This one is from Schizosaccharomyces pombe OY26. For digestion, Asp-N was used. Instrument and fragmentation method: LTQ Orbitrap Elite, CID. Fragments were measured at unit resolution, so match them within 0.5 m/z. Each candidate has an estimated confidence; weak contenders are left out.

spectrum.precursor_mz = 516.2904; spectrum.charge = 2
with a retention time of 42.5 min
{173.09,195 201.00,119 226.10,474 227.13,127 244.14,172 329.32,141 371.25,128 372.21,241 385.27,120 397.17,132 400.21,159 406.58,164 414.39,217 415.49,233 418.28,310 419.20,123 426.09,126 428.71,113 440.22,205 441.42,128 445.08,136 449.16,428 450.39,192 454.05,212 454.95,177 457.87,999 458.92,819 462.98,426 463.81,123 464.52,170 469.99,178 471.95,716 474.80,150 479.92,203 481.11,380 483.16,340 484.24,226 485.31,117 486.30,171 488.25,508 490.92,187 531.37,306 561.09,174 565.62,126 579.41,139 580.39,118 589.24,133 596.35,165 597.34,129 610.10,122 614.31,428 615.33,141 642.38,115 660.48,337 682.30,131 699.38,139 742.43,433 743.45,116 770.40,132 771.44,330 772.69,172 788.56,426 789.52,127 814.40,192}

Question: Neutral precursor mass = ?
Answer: Multiplying (m/z − 1.00728) by 2 gives a neutral mass of 1030.566 Da.

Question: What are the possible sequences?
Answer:
1. DKQELKSIA, confident, 99%

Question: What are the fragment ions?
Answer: 418.28 (y4+), 531.37 (y5+), 660.48 (y6+), 788.56 (y7+), 244.14 (b2+), 372.21 (b3+), 614.31 (b5+), 742.43 (b6+), 471.95 (b8++), 642.38 (y6-H2O+), 226.10 (b2-H2O+), 596.35 (b5-H2O+), 419.20 (y4+ M+1), 615.33 (b5+ M+1), 743.45 (b6+ M+1), 789.52 (y7+ M+1)

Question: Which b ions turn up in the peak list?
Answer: b2, b3, b5, b6 and b8.